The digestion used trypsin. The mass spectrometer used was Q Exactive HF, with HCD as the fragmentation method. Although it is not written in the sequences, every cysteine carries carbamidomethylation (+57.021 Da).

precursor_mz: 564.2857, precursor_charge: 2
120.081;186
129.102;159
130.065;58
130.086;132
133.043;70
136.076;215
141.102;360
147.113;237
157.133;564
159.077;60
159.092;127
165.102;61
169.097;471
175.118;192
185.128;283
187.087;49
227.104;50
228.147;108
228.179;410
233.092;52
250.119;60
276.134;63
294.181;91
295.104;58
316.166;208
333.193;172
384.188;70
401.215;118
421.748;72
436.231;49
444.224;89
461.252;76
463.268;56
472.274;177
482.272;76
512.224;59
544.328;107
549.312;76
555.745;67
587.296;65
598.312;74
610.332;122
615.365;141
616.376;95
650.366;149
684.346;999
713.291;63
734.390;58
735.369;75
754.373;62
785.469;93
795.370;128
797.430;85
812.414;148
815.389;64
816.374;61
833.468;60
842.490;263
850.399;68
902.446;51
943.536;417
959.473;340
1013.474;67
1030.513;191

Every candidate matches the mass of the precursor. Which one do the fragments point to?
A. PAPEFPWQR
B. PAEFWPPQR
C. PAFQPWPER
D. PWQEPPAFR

Result: C, PAFQPWPER. Matched fragment ions of the b and y series: 4 for A, 4 for B, 9 for C and 2 for D.

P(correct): 99%
Peak identities: 684.346 = y5, 169.097 = b2, 141.102 = a2, 959.473 = y7, 316.166 = b3, 175.118 = y1, 1030.513 = y8, 120.081 = immonium F, 159.092 = immonium W, 401.215 = y3, 444.224 = b4, 384.188 = y3-NH3, 587.296 = y4